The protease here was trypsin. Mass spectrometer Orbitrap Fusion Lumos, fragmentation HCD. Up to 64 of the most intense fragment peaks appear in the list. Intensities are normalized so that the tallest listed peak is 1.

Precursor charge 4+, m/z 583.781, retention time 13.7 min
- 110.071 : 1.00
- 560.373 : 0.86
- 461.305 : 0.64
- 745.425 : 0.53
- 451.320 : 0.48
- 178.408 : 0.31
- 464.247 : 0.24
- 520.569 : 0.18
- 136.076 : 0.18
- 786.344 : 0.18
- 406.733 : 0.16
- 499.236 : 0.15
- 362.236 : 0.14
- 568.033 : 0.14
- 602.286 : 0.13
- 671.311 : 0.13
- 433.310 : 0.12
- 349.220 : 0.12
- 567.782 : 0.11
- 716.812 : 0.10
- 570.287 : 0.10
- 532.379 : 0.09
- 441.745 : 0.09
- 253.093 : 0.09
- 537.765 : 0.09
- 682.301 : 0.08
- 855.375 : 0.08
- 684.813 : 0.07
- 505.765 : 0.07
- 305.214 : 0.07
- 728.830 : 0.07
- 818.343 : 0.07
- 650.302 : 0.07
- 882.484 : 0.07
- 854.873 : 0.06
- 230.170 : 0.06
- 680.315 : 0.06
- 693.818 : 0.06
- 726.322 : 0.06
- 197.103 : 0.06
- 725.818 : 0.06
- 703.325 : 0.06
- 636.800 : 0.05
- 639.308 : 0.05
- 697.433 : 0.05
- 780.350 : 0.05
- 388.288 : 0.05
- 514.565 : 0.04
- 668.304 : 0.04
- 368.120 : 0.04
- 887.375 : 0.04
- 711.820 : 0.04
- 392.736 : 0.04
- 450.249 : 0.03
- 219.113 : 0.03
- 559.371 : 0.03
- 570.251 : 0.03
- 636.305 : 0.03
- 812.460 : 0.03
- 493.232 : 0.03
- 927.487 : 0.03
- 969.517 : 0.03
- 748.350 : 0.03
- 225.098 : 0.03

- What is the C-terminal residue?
  Lysine (K)

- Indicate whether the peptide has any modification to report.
  Yes, the peptide is modified: a TMTpro tag on the N-terminus, oxidation on M7, carbamidomethylation on C9 and a TMTpro tag on K14.

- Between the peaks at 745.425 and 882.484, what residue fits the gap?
  Delta = 137.059; match: histidine (H) (residue mass 137.059).

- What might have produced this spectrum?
  (tmtpro)-GVVHDDM(ox)EC(cam)SHYMK(tmtpro) [confident]

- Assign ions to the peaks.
  - 451.32: y1+
- 745.43: y3+
- 882.48: y4+
- 441.75: y4++
- 969.52: y5+
- 818.34: y10++
- 362.24: b1+
- 461.31: b2+
- 560.37: b3+
- 697.43: b4+
- 349.22: b4++
- 812.46: b5+
- 406.73: b5++
- 927.49: b6+
- 464.25: b6++
- 537.77: b7++
- 602.29: b8++
- 682.30: b9++
- 725.82: b10++
- 786.34: y10-CH4SO++
- 716.81: b10-H2O++
- 433.31: a2+
- 532.38: a3+
- 567.78: precursor-CH4SO++++
- 197.10: internal SH-CO
- 225.10: internal SH
- 253.09: internal HD
- 368.12: internal HDD
- 110.07: imm H
- 136.08: imm Y
- 305.21: tag ion
- 568.03: precursor-CH4SO++++ isotope
- 726.32: b10++ isotope